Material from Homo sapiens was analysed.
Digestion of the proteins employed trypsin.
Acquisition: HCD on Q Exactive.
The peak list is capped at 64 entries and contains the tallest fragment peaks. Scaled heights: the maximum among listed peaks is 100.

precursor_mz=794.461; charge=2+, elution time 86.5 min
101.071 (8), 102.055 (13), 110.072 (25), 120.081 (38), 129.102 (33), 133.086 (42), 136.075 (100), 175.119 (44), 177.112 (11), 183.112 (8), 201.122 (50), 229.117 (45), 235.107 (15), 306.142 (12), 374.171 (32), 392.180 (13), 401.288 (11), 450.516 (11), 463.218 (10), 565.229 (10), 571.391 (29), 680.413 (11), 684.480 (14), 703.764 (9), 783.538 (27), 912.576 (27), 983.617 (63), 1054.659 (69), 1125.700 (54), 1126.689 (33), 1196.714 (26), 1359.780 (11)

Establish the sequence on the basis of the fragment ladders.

A neutral mass of 1586.907 Da follows from the precursor at m/z 794.461 with charge 2+.

From a start of water plus a proton (19.018), the y ions read from the C-terminal end:
y1 175.119: +156.101 = R
y3 401.288: +226.169 = perhaps L/I + L/I
y5 571.391: +170.103 = a mass that would fit A + V, or G + L/I
y6 684.480: +113.089 = L/I
y7 783.538: +99.058 = V
y8 912.576: +129.038 = E
y9 983.617: +71.041 = A
y10 1054.659: +71.042 = A
y11 1125.700: +71.041 = A
MH+ minus the last y ion: 462.21 = a stretch of undetermined residues

b series (read from the N-terminus; start 1.007, a proton):
b2 229.117: +228.110 = a mass that would fit D + L/I, or E + V, or M + P
b3 392.180: +163.063 = Y
b4 463.218: +71.038 = A

Putting the steps together: [gap 228.110]YAAAAEVL[gap 170.103][gap 226.169]R. This is not a full sequence. Read L as L or I.

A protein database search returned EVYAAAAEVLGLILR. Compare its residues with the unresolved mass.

The gap of 228.110 is EV, calculated 228.111.
The gap of 170.103 is GL, calculated 170.106.
The gap of 226.169 is IL, calculated 226.168.
Its calculated mass is 1586.903 Da, and the precursor gives 1586.907.

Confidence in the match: 99%
Labelled peaks:
y1+ 175.119
y3+ 401.288
y5+ 571.391
y6+ 684.480
y7+ 783.538
y8+ 912.576
y9+ 983.617
y10+ 1054.659
y11+ 1125.700
y12+ 1196.714
y13+ 1359.780
y13++ 680.413
b2+ 229.117
b3+ 392.180
b4+ 463.218
b3-H2O+ 374.171
a1+ 102.055
a2+ 201.122
internal YA 235.107
internal YAA 306.142
imm. Y 136.075